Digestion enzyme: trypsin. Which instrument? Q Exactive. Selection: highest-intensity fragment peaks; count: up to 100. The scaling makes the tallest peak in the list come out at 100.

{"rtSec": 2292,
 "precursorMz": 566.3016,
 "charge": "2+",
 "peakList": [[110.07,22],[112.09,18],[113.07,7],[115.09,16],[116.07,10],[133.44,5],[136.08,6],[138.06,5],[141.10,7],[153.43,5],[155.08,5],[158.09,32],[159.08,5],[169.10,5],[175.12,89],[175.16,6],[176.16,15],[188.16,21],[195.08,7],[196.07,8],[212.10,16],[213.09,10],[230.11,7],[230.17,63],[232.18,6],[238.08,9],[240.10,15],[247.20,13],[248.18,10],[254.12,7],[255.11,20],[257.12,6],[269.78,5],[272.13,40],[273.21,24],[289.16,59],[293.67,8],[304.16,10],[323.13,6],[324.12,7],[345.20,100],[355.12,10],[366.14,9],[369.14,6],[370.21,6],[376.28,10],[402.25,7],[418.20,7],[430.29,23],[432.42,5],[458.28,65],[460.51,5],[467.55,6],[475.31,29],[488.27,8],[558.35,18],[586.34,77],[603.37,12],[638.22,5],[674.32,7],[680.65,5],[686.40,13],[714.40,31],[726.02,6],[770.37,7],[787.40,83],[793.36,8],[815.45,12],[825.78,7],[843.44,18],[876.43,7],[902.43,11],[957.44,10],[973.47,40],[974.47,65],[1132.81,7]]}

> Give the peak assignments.
175.12 y1; 289.16 y2; 418.20 y3; 674.32 y5; 787.40 y6; 345.20 b1; 458.28 b2; 586.34 b3; 714.40 b4; 843.44 b5; 158.09 y1-NH3; 272.13 y2-NH3; 770.37 y6-NH3; 430.29 a2; 558.35 a3; 686.40 a4; 815.45 a5; 257.12 int(QQ); 112.09 Imm-R-NH3; 230.17 intact tag

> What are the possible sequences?
[TMT6plex]-DLQQENR (99%)

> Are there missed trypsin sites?
No missed cleavages.

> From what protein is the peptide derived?
Suppressor of IKBKE 1 (SIKE1, Q9BRV8), residues 82 to 88.

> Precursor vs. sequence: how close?
theoretical_mz=566.3014; error=+0.3 ppm.

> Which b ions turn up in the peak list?
b1, b2, b3, b4 and b5.